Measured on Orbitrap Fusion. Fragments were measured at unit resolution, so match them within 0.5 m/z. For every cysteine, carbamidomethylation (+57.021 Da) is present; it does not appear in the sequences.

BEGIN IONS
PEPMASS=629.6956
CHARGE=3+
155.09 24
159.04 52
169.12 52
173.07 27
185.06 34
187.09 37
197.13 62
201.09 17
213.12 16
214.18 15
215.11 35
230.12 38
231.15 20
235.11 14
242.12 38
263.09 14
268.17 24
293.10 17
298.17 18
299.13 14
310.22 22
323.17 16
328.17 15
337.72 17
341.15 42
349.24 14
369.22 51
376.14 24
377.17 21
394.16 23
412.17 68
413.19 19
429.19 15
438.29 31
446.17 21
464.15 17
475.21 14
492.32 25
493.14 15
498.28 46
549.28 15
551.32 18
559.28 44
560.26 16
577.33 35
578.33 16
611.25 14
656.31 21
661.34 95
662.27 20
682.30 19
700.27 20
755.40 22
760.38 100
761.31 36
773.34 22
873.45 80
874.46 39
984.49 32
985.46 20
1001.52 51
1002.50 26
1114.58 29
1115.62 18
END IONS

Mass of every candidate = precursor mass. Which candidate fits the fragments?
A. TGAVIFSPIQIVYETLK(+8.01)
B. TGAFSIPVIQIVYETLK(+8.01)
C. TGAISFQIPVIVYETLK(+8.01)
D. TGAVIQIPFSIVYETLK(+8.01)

Candidate B, TGAFSIPVIQIVYETLK(+8.01).

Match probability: 99%
Marked peaks:
  760.38 y6
  661.34 y5
  873.45 y7
  159.04 b2
  369.22 y3
  1001.52 y8
  498.28 y4
  559.28 b6-H2O
  874.46 y7 13C
  230.12 b3
  761.31 y6 13C
  577.33 b6
  185.06 y3++
  1114.58 y9
  1002.50 y8 13C
  492.32 y8-H2O++
  268.17 y2
  155.09 y1
  755.40 b8-H2O
  773.34 b8
  656.31 b7-H2O or y11++
  446.17 b5-H2O
  662.27 y5 13C
  1115.62 y9 13C
  464.15 b5
  578.33 b6 13C
  560.26 b6-H2O 13C